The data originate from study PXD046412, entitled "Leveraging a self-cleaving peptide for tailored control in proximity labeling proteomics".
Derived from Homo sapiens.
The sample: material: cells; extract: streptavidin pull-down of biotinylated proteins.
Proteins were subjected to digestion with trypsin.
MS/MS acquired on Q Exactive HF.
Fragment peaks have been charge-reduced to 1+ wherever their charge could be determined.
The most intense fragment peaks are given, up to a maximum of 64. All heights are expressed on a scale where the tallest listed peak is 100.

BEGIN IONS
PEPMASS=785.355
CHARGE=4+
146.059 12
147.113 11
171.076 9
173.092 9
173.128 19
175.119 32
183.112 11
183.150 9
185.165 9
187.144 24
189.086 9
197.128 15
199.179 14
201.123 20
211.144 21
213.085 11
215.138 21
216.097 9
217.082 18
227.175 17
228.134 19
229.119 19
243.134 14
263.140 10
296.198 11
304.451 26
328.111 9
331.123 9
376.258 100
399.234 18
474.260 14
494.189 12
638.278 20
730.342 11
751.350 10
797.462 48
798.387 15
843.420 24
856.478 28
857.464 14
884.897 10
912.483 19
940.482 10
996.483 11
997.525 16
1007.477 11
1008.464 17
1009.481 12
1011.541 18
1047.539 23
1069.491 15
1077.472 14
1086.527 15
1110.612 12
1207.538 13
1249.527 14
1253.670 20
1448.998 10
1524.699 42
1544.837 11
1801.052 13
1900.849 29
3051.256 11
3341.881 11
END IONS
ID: DTNYTLNTDSLDW(+3.99)ALYDHLM(+15.99)DFLADR - 40%; alternatively other - 60%
Neutral mass: 3137.391 Da
Peak assignments:
- 175.119: y1
- 189.086: a2
- 217.082: b2
- 331.123: b3
- 474.260: y4
- 494.189: b4
- 798.387: y13++
- 884.897: y14-NH3++
- 996.483: y8
- 1007.477: y16++
- 1008.464: y25+++
- 1207.538: y20-NH3++
- 1524.699: y12
- 1900.849: y15